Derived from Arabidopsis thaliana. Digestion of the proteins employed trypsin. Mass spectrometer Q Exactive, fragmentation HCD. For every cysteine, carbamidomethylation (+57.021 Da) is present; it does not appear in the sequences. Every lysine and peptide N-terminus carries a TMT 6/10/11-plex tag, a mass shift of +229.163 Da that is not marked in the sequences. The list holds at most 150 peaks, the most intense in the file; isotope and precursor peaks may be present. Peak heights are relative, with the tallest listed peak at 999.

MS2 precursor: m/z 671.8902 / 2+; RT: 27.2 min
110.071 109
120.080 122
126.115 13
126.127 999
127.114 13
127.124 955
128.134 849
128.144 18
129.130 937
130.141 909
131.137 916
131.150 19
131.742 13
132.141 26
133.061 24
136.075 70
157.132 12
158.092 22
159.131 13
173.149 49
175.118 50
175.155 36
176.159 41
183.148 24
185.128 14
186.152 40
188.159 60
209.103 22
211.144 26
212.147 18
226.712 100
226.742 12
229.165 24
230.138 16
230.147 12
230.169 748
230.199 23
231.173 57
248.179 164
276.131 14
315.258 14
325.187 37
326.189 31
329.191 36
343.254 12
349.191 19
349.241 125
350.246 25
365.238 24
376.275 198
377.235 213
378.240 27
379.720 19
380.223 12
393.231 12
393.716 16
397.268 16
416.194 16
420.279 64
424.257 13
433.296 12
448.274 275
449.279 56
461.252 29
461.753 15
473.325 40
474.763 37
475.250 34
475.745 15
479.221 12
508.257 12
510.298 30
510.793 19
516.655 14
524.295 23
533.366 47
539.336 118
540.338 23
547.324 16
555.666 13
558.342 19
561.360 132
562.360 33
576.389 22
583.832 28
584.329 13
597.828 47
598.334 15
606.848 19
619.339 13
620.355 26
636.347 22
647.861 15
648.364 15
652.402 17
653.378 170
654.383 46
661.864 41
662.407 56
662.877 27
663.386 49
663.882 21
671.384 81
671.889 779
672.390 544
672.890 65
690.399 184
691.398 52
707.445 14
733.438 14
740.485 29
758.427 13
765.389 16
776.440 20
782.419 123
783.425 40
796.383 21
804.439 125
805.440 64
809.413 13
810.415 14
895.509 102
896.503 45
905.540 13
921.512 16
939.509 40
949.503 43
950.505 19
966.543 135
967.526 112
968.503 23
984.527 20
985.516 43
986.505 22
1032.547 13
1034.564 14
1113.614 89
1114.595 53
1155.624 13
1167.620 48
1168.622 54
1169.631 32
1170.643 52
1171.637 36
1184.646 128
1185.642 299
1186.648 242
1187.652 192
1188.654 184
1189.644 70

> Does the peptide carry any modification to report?
The answer is no.

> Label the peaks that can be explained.
376.275 y1, 539.336 y2, 653.378 y3, 782.419 y4, 895.509 y5, 966.543 y6, 377.235 b1, 448.274 b2, 561.360 b3, 690.399 b4, 804.439 b5, 636.347 y3-NH3, 765.389 y4-NH3, 474.763 y6-H2O 2+, 949.503 b6-H2O, 349.241 a1, 420.279 a2, 533.366 a3, 662.407 a4, 776.440 a5, 662.877 precursor-H2O 2+, 663.386 precursor-NH3 2+, 671.889 precursor 2+, 157.132 int. AL-CO, 185.128 int. AL, 120.080 Imm-F, 136.075 Imm-Y, 230.169 intact tag, 126.127 reporter, 127.124 reporter, 128.134 reporter, 129.130 reporter, 130.141 reporter, 131.137 reporter, 131.150 reporter, 132.141 reporter iso1, 231.173 intact tag iso1, 350.246 a1 iso1, 378.240 b1 iso1, 449.279 b2 iso1, 540.338 y2 iso1, 562.360 b3 iso1, 654.383 y3 iso1, 663.882 precursor-NH3 2+ iso1, 672.390 precursor 2+ iso1, 672.890 precursor 2+ iso2, 691.398 b4 iso1, 783.425 y4 iso1, 805.440 b5 iso1, 896.503 y5 iso1, 950.505 b6-H2O iso1

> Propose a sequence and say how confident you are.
{"FALENYK": 0.99}

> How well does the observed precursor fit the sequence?
Using the theoretical m/z of 671.8922, one obtains an error of -3.0 ppm.

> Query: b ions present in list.
b1, b2, b3, b4 and b5.